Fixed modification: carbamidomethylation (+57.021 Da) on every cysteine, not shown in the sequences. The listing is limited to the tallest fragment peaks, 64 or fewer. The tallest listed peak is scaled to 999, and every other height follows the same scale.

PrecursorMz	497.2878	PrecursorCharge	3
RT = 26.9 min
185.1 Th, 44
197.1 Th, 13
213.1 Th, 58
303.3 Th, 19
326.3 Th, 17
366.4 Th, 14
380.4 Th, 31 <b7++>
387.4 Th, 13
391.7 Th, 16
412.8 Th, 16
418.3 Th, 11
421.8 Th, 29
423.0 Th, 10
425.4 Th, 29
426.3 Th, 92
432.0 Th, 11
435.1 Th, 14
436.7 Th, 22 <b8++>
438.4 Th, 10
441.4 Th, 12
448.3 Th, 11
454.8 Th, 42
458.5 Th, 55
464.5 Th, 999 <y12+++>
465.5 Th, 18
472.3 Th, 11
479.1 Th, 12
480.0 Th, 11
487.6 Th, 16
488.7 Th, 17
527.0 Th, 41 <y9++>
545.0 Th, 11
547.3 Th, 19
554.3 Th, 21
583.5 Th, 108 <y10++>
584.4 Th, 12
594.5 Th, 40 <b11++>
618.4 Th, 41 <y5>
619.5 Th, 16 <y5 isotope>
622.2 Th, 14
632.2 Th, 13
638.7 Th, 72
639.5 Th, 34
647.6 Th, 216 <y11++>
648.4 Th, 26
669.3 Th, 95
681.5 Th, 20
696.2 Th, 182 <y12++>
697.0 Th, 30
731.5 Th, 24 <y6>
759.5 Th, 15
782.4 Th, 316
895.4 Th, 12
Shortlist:
1) VPQLAIHLAEDRK, secure, 99%
Elemental formula: C66H112N20O19
Mass error: +0.2 ppm
Matched intensity: 56%
Backbone bonds with an ion: 7 of 12
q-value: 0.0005
From protein: Probable M18 family aminopeptidase 2 (apeB, P9WHT1)
Residues: 147-159
Organism: Mycobacterium tuberculosis

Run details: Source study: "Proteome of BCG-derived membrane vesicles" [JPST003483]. The analysed material came from Mycobacterium tuberculosis variant bovis BCG. The proteomes of membrane vesicles (extracellular vesicles) from Mycobacterium bovis BCG were compared between two culture conditions: static culture in Sauton's medium, used for vaccine production, and planktonic culture in Mueller-Hinton II broth. Two samples came from each condition. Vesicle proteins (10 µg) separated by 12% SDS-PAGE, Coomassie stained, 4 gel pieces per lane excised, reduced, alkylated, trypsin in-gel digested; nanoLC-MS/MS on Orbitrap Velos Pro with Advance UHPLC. Proteolysis was carried out with trypsin. The experiment used LTQ Orbitrap Velos Pro as its mass spectrometer. The fragment scans are low resolution (about ±0.5 m/z).